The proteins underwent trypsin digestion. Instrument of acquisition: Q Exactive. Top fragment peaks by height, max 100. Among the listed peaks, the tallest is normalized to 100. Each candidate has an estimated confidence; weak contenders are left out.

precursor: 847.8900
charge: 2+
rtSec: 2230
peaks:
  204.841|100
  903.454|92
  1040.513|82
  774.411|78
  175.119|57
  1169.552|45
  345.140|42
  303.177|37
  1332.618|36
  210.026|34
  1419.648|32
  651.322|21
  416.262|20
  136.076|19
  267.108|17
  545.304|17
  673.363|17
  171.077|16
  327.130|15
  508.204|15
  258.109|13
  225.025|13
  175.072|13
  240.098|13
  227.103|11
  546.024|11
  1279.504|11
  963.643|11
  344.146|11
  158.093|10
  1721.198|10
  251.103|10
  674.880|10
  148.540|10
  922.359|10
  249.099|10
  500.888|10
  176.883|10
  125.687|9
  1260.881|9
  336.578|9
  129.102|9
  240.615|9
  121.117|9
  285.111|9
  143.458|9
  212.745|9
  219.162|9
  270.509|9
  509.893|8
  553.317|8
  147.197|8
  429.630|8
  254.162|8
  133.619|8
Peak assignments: y1 +R 175.119, y2 +Q 303.177, y3 +L 416.262, y4 +E 545.304, y5 +Q 673.363, y6 +T 774.411, y7 +E 903.454, y8 +H 1040.513, y9 +E 1169.552, y10 +Y 1332.618, y11 +S 1419.648, b2 +SS 175.072, b11 1279.504, y1-17 158.093, b3-18 258.109, b4-18 345.140, b5-18 508.204, internal-EH-18 249.099, internal-SY 251.103, internal-EH 267.108, imm Y 136.076
First choice: SSTSYEHETQELQR (prob. 90%)
Formula: C69H107N21O29
Error: +6.5 ppm
Explained intensity: 59%
Bond coverage: 12 of 13
Residues the ladder does not order: none